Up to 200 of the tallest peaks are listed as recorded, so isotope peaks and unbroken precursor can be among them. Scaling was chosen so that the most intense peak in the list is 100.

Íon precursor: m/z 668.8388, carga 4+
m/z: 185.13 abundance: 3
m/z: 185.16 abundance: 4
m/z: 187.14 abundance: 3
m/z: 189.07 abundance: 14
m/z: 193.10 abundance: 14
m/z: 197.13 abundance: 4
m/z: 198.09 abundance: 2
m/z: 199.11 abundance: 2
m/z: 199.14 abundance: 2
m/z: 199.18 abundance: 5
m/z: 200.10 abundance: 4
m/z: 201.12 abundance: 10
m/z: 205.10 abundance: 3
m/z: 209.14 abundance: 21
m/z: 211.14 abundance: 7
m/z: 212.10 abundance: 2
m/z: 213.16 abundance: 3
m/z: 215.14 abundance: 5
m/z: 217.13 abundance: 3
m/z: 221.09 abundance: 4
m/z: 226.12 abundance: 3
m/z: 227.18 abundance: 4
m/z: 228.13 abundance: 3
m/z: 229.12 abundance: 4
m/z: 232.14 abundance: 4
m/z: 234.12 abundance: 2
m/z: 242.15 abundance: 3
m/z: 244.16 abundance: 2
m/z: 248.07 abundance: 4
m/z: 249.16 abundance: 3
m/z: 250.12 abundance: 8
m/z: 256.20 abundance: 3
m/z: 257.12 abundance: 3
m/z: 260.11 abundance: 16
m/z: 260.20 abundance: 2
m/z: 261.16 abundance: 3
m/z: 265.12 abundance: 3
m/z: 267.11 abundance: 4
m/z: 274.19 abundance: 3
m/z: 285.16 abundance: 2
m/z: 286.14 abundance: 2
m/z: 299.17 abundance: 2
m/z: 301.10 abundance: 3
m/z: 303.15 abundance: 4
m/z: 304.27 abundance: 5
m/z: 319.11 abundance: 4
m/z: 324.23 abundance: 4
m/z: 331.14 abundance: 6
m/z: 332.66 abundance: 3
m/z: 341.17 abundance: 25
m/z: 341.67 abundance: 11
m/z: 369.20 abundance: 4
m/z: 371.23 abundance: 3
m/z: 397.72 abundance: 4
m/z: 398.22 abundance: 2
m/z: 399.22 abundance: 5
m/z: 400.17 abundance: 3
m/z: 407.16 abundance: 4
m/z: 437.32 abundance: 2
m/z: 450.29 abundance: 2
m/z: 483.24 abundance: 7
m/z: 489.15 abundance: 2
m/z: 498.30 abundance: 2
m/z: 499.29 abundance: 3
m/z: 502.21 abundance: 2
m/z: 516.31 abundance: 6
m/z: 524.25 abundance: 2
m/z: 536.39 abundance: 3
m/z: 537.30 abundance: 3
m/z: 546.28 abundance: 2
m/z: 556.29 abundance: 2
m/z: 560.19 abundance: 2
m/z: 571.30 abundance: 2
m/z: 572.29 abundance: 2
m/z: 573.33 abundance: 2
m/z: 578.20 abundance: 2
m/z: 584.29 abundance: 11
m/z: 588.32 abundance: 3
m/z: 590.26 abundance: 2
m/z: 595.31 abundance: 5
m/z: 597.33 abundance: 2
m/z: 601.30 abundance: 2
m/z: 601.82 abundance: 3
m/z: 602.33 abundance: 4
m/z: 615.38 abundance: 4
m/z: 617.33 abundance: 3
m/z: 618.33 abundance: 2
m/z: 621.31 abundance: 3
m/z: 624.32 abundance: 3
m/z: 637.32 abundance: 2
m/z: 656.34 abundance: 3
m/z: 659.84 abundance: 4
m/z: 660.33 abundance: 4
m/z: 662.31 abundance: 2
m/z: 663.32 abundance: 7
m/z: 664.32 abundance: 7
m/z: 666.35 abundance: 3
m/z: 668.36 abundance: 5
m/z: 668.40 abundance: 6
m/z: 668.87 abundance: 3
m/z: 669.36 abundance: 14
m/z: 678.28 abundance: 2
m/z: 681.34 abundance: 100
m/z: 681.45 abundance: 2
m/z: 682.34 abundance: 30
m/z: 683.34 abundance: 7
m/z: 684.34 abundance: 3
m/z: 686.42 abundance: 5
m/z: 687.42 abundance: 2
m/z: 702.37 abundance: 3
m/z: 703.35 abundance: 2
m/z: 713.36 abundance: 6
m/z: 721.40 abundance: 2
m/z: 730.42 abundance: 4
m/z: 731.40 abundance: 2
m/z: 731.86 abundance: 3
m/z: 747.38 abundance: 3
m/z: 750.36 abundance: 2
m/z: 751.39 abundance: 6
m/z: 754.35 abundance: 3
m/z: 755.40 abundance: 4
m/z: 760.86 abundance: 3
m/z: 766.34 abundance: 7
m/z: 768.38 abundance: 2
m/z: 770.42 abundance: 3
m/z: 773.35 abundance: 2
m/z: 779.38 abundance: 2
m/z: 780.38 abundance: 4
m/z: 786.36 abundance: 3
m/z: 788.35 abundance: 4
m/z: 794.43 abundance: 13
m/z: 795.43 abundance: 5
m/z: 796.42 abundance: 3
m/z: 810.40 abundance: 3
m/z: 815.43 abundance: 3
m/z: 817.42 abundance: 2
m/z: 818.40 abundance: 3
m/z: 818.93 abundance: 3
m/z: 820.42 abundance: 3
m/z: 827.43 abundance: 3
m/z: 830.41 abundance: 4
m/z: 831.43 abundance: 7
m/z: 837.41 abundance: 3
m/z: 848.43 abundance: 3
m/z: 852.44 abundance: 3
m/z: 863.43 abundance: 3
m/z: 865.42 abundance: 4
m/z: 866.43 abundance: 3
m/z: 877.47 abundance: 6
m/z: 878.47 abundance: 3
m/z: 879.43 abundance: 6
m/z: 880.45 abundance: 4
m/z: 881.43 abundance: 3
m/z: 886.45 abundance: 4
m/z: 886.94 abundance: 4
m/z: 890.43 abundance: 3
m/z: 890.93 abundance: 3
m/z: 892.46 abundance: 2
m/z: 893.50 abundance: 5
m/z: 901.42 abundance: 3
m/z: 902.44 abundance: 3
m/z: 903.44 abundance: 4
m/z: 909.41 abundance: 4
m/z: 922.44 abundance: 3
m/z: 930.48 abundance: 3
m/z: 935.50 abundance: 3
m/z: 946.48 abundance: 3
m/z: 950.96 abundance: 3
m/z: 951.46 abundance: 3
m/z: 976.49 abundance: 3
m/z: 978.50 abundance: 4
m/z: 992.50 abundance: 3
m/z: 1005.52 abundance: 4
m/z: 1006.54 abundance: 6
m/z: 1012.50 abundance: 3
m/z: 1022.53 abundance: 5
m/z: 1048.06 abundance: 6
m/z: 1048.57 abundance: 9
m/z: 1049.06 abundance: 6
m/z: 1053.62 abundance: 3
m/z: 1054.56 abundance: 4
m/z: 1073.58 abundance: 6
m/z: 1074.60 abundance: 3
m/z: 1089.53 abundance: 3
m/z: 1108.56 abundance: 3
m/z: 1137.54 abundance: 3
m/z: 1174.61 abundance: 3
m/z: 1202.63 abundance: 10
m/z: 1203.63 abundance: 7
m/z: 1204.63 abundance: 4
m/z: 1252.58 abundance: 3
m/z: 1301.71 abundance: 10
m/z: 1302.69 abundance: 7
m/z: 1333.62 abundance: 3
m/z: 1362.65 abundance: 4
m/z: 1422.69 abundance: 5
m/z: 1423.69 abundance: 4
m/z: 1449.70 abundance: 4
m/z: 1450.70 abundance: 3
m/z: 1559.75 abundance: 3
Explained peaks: [(185.16, "int IV-CO"), (189.07, "b2"), (199.11, "int PT"), (199.18, "int LL-CO"), (200.10, "int GAA"), (201.12, "int LD-CO"), (211.14, "int PL"), (213.16, "int IV"), (227.18, "int LL"), (229.12, "int LD"), (232.14, "y2"), (248.07, "int SC[Carbamidomethyl]"), (260.11, "b3"), (303.15, "a4"), (324.23, "int PLL"), (331.14, "b4"), (332.66, "y6-NH3 2+"), (341.17, "y6 2+"), (341.67, "y6 2+ iso1"), (369.20, "y3"), (397.72, "y7 2+"), (398.22, "y7 2+ iso1"), (400.17, "b5-H2O"), (483.24, "y4"), (560.19, "b6-H2O"), (578.20, "b6"), (584.29, "y5"), (663.32, "y6-H2O"), (664.32, "y6-NH3"), (681.34, "y6"), (682.34, "y6 iso1"), (683.34, "y12 2+"), (768.38, "b15 2+"), (780.38, "y14 2+"), (794.43, "y7"), (795.43, "y7 iso1"), (886.45, "y16 2+"), (886.94, "y16 2+ iso1"), (890.43, "b17 2+"), (890.93, "b17 2+ iso1"), (893.50, "y8"), (901.42, "b9"), (1005.52, "y9-NH3"), (1022.53, "y9"), (1048.06, "y19 2+"), (1048.57, "y19 2+ iso1"), (1049.06, "y19 2+ iso2"), (1252.58, "y11"), (1422.69, "y13"), (1423.69, "y13 iso1"), (1559.75, "y14")]
Candidates: {"MGAASC[Carbamidomethyl]PLLIVHGLDDEVIPTNHGR": "99%"}
Modifications: carbamidomethylation on C6; Calculated monoisotopic mass: 2671.3210 Da; Precursor error: +1.9 ppm; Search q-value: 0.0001; Source protein: Hydrolase (TGGT1_261500, S7WE79); Taxon: Toxoplasma gondii; Residues the ladder does not order: M1-G2, S5-C6, P7-L9, I10-V11, G24-R25

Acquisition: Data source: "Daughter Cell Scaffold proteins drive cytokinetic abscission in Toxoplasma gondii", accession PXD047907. Sample source (organism): Toxoplasma gondii GT1. The study characterises Daughter Cell Scaffold proteins (DCS1, DCS2, PP2A-B2/DCS3) needed for cytokinetic abscission in Toxoplasma gondii tachyzoites. HA-tagged auxin-degradable strains and the parental Tir1 strain were used in anti-HA co-immunoprecipitations, with input and bound fractions analysed by mass spectrometry to find interacting partners. Experimental condition: material: tachyzoites. Cleaved with trypsin. Measured on Q Exactive.